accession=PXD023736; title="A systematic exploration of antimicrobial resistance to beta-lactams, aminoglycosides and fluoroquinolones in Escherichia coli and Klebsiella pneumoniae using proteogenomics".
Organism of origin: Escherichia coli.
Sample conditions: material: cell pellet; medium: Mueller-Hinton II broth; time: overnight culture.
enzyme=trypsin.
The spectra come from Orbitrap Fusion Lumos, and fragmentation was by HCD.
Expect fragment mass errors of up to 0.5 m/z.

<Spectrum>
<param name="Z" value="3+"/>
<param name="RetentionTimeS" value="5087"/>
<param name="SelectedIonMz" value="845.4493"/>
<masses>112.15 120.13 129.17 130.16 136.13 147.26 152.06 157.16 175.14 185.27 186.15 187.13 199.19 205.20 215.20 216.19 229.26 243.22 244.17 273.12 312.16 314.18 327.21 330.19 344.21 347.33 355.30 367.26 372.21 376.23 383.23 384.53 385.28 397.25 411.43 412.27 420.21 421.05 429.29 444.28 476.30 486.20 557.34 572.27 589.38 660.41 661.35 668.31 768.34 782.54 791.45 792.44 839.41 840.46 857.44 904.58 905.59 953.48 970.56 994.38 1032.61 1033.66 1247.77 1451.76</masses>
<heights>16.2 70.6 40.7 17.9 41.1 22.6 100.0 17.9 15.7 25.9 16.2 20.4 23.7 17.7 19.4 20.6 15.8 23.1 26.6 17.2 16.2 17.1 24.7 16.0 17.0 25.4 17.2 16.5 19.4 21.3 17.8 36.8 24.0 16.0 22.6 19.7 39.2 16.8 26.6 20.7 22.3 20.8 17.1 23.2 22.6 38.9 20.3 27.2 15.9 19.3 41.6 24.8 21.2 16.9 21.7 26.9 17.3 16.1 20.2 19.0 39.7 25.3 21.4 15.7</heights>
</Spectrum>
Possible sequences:
#1 QSGVGANATALIGFSQGAIMALESIK [0.99]
Mods: none
Elemental formula: C110H184N30O36S
Precursor mass error: +2.0 ppm
Matched intensity: 49%
Measured neutral mass: 2533.326 Da
Peak annotations: 120.13 imm F | 791.45 y7 | 129.17 y1-H2O | 1032.61 y10 | 660.41 y6 | 668.31 b8-NH3 | 904.58 y8 | 429.29 b5 | 347.33 y3 | 1033.66 y10 isotope | 792.44 y7 isotope | 199.19 b2-NH3 | 243.22 y2-NH3 | 147.26 y1 | 589.38 y5 | 476.30 y4 | 857.44 b10 | 1247.77 y12 | 839.41 b10-H2O or y16++ | 216.19 b2 | 661.35 y6 isotope | 970.56 b11 | 372.21 b4 | 905.59 y8 isotope | 273.12 b3 | 355.30 b4-NH3 | 344.21 a4 | 953.48 b11-NH3 | 768.34 b9-H2O | 1451.76 y14